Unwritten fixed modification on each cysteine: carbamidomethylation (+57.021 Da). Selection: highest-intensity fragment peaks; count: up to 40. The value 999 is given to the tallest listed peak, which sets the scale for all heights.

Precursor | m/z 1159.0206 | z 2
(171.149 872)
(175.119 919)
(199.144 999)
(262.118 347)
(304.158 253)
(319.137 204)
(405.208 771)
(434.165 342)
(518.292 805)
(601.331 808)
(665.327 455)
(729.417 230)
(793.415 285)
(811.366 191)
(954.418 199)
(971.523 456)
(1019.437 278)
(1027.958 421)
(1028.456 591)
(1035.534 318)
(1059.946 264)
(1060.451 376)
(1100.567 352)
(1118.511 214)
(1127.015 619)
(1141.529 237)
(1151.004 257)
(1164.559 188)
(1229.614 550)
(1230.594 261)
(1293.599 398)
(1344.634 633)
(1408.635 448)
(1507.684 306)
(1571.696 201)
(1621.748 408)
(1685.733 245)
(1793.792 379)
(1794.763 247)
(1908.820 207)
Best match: VVFNGDNYDEENQKM[Oxidation]LTER
Conf.: 0.99
Modifications: oxidation on M15
Elemental formula: C97H149N27O37S
Error: -2.7 ppm
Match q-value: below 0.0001
From protein: GLNA, glutamine synthase (GLNA, B7G6Q6)
Position in protein: 534-552
Neutral mass: 2316.027 Da
Residues the ladder does not order: F3-D6, N12-Q13
Fragment ions: 171.149: a2 | 175.119: y1 | 199.144: b2 | 262.118: int. FN | 304.158: y2 | 319.137: int. FNG | 405.208: y3 | 434.165: int. FNGD | 518.292: y4 | 601.331: y5-CH4SO | 665.327: y5 | 793.415: y6 | 971.523: y8-CH4SO | 1027.958: y17-CH4SO^2 | 1028.456: y17-CH4SO^2 isotope | 1035.534: y8 | 1059.946: y17^2 | 1060.451: y17^2 isotope | 1100.567: y9-CH4SO | 1127.015: precursor-CH4SO^2 | 1164.559: y9 | 1229.614: y10-CH4SO | 1293.599: y10 | 1344.634: y11-CH4SO | 1408.635: y11 | 1571.696: y12 | 1621.748: y13-CH4SO | 1685.733: y13 | 1793.792: y15-CH4SO

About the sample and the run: Biological source: Phaeodactylum tricornutum. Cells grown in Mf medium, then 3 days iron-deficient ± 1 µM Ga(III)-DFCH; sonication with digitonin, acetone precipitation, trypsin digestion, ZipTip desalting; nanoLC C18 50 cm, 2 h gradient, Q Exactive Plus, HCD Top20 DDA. Experimental condition: material: cells. For digestion, trypsin was used. Data were collected on Q Exactive Plus.